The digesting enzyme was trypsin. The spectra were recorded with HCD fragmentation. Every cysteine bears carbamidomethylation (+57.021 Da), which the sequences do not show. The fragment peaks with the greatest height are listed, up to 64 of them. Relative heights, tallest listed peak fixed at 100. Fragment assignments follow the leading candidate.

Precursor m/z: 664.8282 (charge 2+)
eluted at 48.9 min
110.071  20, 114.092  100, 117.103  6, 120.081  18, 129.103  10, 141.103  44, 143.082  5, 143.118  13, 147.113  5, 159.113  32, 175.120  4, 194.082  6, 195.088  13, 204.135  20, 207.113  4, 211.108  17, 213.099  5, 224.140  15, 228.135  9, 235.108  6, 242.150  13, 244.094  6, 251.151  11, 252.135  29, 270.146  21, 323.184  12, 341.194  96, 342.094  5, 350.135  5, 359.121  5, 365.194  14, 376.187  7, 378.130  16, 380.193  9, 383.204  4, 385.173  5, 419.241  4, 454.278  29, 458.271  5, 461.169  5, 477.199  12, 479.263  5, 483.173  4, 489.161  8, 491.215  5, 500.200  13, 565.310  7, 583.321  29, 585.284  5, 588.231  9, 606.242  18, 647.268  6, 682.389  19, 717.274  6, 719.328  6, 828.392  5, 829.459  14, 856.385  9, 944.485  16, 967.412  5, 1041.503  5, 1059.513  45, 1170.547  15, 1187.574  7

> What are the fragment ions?
147.113 y1 +K, 204.135 y2 +G, 341.194 y3 +H, 454.278 y4 +I, 583.321 y5 +E, 682.389 y6 +V, 829.459 y7 +F, 944.485 y8 +D, 1059.513 y9 +D, 1187.574 y10 +Q, 270.146 b2 +[Acetyl]-VQ, 385.173 b3 +D, 500.200 b4 +D, 647.268 b5 +F, 129.103 y1-18, 323.184 y3-18, 565.310 y5-18, 1041.503 y9-18, 1170.547 y10-17, 585.284 y10-18^2, 252.135 b2-18, 483.173 b4-17, 114.092 a1, 242.150 a2, 195.088 internal HG, 244.094 internal QD, 251.151 internal IH, 359.121 internal QDD, 376.187 internal FVE, 378.130 internal DDF, 380.193 internal EIH, 477.199 internal DDFV, 479.263 internal VEIH, 491.215 internal DFVE, 110.071 immonium H, 120.081 immonium F

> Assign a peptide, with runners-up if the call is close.
[Acetyl]-VQDDFVEIHGK (firm)

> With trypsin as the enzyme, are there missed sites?
Zero missed sites.

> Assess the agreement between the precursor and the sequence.
theoretical_mz=664.8277; error=+0.8 ppm.

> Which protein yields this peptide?
Alpha-crystallin A chain (CRYAA, P02489), residues 89 to 99.